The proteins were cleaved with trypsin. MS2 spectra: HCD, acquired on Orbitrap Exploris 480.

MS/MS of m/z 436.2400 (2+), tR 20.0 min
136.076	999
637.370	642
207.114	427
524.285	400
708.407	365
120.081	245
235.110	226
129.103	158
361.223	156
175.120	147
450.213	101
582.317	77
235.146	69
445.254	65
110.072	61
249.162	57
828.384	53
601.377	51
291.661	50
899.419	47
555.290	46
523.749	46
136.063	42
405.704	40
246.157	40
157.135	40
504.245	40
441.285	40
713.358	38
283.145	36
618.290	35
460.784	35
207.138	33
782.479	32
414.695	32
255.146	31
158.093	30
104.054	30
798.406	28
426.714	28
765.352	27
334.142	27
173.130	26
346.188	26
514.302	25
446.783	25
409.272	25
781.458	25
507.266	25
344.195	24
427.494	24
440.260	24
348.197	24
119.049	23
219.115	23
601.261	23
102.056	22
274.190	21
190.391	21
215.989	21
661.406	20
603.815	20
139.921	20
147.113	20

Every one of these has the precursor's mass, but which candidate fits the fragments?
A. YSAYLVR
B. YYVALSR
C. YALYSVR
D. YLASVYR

The answer is C, YALYSVR. Matched b and y ions per candidate: 3 for A, 2 for B, 8 for C and 4 for D.

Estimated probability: 0.99
Explained peaks: 136.076 [Imm-Y], 637.370 [y5+], 207.114 [a2+], 524.285 [y4+], 708.407 [y6+], 235.110 [b2+], 361.223 [y3+], 175.120 [y1+], 158.093 [y1-NH3+], 507.266 [y4-NH3+], 344.195 [y3-NH3+], 348.197 [b3+], 274.190 [y2+]